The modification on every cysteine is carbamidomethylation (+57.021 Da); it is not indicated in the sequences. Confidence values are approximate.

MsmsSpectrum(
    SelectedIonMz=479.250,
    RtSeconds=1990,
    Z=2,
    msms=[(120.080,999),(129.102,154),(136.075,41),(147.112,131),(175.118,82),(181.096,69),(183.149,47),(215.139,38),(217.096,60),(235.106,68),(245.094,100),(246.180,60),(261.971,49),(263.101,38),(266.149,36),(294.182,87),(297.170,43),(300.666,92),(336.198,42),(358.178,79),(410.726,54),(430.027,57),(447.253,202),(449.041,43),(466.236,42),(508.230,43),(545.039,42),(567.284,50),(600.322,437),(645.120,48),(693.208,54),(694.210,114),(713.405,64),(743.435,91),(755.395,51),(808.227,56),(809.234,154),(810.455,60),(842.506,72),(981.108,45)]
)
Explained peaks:
| m/z | ion |
|---|---|
| 175.118 | y1 +R |
| 600.322 | y5 |
| 300.666 | y5(2+) |
| 713.405 | y6 +L |
| 810.455 | y7 +P |
| 245.094 | b2 +M[Oxidation]P |
| 358.178 | b3 +L |
| 181.096 | b2-CH4SO |
| 294.182 | b3-CH4SO |
| 217.096 | a2 |
| 447.253 | parent-CH4SO(2+) |
Proposed sequence: M[Oxidation]PLPAAWR 90%
Mods: oxidation on M1
Share of listed intensity explained: 33%
Bonds covered: 4 of 7
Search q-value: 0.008
Source protein: MYG1 protein C27H6.8 (C27H6.8, O17606)
Protein positions: 276-283
Organism: Caenorhabditis elegans
Observed mass: 956.485 Da

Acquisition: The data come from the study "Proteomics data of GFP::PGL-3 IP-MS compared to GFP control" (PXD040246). organism=Caenorhabditis elegans. Experimental condition: material: embryos; treatment: heat stress (26 °C); extract: GFP-Trap immunoprecipitation. The proteins had been digested by trypsin. The fragmentation method was HCD, and the measurements were made on Orbitrap Exploris 480.